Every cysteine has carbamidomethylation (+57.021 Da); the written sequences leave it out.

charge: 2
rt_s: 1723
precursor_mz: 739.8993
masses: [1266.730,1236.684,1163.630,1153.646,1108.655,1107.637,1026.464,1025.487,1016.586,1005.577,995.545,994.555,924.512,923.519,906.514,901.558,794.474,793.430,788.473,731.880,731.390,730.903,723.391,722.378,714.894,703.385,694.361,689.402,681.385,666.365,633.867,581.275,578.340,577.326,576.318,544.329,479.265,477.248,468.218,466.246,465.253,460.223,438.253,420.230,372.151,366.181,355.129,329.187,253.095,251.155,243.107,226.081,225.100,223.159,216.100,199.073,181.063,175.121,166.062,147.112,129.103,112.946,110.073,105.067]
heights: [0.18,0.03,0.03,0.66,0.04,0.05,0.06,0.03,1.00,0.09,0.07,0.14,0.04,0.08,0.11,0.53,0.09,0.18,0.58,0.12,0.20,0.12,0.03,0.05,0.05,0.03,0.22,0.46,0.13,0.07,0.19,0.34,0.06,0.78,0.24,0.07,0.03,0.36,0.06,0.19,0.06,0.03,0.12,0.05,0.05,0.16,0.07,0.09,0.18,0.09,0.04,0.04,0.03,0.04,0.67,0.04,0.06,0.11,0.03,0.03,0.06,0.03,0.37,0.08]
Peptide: QNELAELHANLAR
Confidence in the match: fairly high, 95%
Not ruled out: none
Modified residues: none | Mass error: +13.7 ppm | Protein: Nuclear mitotic apparatus protein 1 (NUMA1, Q14980) | Location: 871-883 | Order not shown by the fragments: Q1-N2, A9-A12
Interpreted peaks: 110.073 -> immonium H; 175.121 -> y1; 225.100 -> b2-H2O; 226.081 -> b2-NH3; 243.107 -> b2; 355.129 -> b3-NH3; 372.151 -> b3; 468.218 -> b4-NH3; 544.329 -> y5; 681.385 -> y6; 730.903 -> precursor-H2O(2+); 731.390 -> precursor-NH3(2+); 794.474 -> y7; 923.519 -> y8; 994.555 -> y9; 1107.637 -> y10; 1236.684 -> y11

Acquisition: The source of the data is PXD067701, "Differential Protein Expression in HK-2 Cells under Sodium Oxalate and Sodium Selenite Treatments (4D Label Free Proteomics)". Sample from Homo sapiens. For digestion, trypsin was used. Acquisition: HCD on Q Exactive.